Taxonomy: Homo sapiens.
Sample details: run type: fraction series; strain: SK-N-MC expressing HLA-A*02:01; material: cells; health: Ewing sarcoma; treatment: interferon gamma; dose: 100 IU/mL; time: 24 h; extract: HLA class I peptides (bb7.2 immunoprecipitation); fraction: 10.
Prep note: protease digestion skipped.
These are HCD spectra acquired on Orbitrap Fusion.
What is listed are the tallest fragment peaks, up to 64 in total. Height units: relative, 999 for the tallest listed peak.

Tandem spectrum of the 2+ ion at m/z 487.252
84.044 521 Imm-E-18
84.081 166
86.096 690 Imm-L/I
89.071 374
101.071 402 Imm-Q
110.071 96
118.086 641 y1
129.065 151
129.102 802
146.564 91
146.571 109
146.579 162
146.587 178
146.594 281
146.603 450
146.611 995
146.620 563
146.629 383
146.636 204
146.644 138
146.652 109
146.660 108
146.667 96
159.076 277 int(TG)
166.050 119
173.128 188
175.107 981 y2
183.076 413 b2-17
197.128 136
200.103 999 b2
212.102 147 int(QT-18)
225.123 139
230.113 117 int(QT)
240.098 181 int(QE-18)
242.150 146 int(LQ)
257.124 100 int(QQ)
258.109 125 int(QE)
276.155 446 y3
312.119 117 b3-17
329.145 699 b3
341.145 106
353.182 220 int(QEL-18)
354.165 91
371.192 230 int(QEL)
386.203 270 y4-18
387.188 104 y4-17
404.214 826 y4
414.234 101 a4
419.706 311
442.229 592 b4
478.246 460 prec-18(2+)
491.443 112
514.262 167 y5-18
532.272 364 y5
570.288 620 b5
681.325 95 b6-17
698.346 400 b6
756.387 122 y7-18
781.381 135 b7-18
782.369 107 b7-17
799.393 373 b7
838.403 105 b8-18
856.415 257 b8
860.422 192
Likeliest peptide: AQELQQTGV (confident, 99%)
Mods: none
Molecular formula: C40H68N12O16
Explained intensity: 65%
Backbone bonds with an ion: 7 of 8
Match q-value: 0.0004
Protein's organism: Homo sapiens
Observed mass: 972.489 Da